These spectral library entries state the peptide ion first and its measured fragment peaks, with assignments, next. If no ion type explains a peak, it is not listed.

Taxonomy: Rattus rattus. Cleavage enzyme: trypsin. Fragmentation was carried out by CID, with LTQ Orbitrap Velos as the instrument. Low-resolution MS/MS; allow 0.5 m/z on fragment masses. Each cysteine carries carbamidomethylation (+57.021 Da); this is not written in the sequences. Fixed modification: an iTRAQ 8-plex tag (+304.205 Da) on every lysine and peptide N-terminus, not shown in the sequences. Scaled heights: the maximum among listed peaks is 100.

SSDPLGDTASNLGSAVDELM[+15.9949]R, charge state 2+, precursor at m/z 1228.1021
[
mass_to_charge:392.23; i:11.1; assignment:b1+
mass_to_charge:435.31; i:21.4; assignment:y3+
mass_to_charge:436.27; i:7.0; assignment:y3+ isotope
mass_to_charge:461.27; i:12.6; assignment:b2-H2O+
mass_to_charge:479.26; i:4.1; assignment:b2+
mass_to_charge:564.27; i:7.4; assignment:y4+
mass_to_charge:576.27; i:5.6; assignment:b3-H2O+
mass_to_charge:594.29; i:100.0; assignment:b3+
mass_to_charge:595.31; i:11.0; assignment:b3+ isotope
mass_to_charge:804.48; i:4.1; assignment:b5+
mass_to_charge:975.58; i:3.4; assignment:y9-H2O+
mass_to_charge:976.47; i:21.3; assignment:b7+ or y9-NH3+
mass_to_charge:993.50; i:6.2; assignment:y9+
mass_to_charge:1077.56; i:3.8; assignment:b8+
mass_to_charge:1307.55; i:4.1; assignment:y12+
mass_to_charge:1349.75; i:8.4; assignment:b11+
mass_to_charge:1350.77; i:3.6; assignment:b11+ isotope
mass_to_charge:1462.82; i:10.1; assignment:b12+
mass_to_charge:1463.86; i:6.0; assignment:b12+ isotope
mass_to_charge:1479.78; i:27.4; assignment:y14+
mass_to_charge:1480.88; i:18.0; assignment:y14+ isotope
mass_to_charge:1519.85; i:3.4; assignment:b13+
mass_to_charge:1651.87; i:5.5; assignment:y16+
mass_to_charge:1862.03; i:53.9; assignment:y18+
mass_to_charge:1862.99; i:53.0; assignment:y18+ isotope
mass_to_charge:1892.00; i:13.9; assignment:b17+
mass_to_charge:1893.18; i:6.3; assignment:b17+ isotope
]
Certainty: very strong, 99%